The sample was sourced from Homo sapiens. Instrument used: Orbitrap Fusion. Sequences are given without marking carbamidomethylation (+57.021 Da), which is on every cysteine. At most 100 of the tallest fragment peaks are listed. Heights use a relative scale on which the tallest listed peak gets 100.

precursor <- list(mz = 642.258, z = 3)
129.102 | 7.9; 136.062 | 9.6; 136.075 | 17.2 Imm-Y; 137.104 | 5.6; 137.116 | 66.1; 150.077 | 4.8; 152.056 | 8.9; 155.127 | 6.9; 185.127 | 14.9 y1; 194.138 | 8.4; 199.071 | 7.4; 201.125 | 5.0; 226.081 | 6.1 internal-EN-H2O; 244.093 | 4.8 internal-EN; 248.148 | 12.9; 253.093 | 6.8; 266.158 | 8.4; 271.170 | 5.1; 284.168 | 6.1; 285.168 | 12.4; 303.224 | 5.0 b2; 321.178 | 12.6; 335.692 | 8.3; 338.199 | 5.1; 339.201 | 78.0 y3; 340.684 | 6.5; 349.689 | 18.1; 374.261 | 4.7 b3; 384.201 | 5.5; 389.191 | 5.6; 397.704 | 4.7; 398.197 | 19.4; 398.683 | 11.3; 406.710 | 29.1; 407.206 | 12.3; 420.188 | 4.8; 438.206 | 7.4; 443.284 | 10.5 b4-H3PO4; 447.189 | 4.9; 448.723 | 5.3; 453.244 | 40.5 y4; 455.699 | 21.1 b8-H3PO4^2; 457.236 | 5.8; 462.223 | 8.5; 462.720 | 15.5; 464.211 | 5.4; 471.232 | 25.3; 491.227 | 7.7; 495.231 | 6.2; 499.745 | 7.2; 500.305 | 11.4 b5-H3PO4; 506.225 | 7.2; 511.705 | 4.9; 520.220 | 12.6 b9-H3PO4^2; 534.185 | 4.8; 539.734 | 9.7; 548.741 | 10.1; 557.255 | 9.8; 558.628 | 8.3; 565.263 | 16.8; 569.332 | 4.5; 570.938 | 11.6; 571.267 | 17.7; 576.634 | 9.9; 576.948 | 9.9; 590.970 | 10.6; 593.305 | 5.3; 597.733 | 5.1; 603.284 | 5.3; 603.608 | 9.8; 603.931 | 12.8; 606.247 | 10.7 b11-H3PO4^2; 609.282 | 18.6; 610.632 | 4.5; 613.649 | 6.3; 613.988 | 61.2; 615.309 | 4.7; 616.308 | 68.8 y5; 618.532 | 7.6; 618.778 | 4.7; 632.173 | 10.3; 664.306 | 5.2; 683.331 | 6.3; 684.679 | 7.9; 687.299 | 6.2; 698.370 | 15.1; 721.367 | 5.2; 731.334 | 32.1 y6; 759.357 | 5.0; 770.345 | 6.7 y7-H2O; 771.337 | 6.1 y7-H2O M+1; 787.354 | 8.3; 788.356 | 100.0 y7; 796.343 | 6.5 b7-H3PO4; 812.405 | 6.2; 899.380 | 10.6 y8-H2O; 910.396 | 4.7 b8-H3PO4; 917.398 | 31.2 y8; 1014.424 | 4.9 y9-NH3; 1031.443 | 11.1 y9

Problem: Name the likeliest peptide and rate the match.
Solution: R(+10)K(+8)AS(ph)GS(ph)ENEGDYNPGR(+10) (99%)

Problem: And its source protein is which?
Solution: DNA topoisomerase 2-beta (TOP2B, Q02880), residues 1547 to 1562.

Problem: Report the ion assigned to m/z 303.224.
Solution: m/z 303.224 is assigned as b2, that is, the first 2 residues (RK), charge 1+.